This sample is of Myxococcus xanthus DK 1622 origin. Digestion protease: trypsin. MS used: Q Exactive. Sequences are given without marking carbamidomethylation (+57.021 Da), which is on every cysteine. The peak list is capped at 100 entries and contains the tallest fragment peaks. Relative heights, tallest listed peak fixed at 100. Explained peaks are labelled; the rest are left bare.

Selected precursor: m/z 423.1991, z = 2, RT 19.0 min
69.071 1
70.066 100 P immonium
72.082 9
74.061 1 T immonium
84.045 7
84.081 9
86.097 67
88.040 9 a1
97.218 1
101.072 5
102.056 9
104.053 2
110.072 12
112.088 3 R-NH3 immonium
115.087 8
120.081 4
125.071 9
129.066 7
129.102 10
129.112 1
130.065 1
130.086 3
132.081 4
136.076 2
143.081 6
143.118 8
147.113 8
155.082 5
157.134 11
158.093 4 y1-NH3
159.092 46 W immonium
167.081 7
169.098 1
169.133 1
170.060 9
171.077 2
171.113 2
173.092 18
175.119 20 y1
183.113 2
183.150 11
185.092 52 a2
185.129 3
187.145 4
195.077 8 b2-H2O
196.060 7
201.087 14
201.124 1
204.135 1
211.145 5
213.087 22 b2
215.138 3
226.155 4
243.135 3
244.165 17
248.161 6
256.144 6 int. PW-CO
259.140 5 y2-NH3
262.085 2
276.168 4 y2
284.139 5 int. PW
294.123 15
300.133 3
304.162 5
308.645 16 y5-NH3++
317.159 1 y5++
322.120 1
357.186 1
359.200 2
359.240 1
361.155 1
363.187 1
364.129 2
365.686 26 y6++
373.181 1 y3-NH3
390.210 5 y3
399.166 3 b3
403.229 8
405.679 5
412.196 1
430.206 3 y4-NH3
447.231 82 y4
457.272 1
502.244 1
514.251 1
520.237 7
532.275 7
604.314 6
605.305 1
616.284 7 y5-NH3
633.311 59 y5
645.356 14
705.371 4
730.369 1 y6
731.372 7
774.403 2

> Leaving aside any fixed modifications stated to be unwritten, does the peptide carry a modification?
The answer is no.

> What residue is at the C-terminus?
Arginine, i.e. R.

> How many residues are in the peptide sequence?
A total of 7 residues.

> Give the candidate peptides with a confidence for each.
DPWGNTR
Reliability: 99%

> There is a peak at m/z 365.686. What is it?
The peak at m/z 365.686 comes from y6++, that is, the last 6 residues (PWGNTR), charge 2+.

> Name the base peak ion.
For m/z 70.066, the assignment is P immonium: the immonium ion of proline.